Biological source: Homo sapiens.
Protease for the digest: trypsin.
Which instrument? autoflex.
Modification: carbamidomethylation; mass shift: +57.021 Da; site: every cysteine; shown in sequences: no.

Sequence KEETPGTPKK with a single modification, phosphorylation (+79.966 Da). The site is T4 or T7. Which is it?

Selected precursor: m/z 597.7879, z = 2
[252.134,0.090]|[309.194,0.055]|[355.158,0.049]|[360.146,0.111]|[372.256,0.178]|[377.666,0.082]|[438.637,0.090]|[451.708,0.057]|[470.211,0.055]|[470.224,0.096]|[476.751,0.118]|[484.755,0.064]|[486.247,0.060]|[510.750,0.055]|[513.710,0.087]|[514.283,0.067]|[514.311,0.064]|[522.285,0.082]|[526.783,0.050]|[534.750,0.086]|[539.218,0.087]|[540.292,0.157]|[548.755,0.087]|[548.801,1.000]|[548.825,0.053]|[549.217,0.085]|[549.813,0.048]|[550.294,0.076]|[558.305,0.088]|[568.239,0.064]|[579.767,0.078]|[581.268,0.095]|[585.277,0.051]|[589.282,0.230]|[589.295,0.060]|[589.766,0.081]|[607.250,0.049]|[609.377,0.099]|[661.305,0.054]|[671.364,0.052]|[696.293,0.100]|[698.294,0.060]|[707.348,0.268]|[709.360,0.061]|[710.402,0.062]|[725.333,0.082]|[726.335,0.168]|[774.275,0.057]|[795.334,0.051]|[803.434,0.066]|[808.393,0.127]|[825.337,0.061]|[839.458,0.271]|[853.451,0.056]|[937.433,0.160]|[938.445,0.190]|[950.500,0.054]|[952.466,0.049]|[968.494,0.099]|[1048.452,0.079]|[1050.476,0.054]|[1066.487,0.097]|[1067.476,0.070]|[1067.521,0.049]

T7 accounts for b5 at 585.277 and y6 at 707.348, which T4 cannot do. The modification lies on T7, hence KEETPGT[+79.9663]PKK.

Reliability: near certain, 99%
Assignments: 372.256: y3 | 707.348: y6 | 808.393: y7 | 937.433: y8 | 1066.487: y9 | 585.277: b5 | 1048.452: b9 | 609.377: y6-H3PO4 | 710.402: y7-H3PO4 | 839.458: y8-H3PO4 | 968.494: y9-H3PO4 | 484.755: y9-H3PO4^2 | 470.224: b4-H2O | 725.333: b7-H3PO4 | 950.500: b9-H3PO4 | 548.801: p-H3PO4^2 | 589.282: p-NH3^2